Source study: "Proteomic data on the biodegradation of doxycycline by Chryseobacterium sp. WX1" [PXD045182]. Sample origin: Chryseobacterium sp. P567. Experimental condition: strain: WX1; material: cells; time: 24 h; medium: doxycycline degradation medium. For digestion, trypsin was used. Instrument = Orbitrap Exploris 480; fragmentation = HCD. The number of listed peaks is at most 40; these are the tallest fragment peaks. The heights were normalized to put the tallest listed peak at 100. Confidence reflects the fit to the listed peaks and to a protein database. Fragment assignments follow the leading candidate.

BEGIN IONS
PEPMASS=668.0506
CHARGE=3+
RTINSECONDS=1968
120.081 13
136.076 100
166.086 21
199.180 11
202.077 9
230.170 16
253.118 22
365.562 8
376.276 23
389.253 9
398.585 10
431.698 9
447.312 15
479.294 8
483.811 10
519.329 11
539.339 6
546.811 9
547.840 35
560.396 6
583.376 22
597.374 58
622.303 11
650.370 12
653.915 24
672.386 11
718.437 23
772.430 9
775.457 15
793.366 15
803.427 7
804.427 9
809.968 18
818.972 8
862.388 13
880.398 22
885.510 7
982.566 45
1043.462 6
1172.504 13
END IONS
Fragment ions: y1 166.086, y2 253.118, b4^2 483.811, b5^2 519.329, b6^2 547.840, b7^2 597.374, b8^2 653.915, b9^2 718.437, b10^2 775.457, b11^2 818.972, b11-H2O^2 809.968, Imm-F 120.081, intact tag 230.170
Shortlist: {"(tmt)-K(tmt)LEHAGVIENSISF": 0.99}
Elemental formula: C85[13C]8H150N20[15N]2O26
Calculated monoisotopic mass: 2001.1301 Da
Share of listed intensity explained: 39%
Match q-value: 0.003
Observed mass: 2001.130 Da
Cleavage: one end was not made by the enzyme
Order taken from the database: K1-H4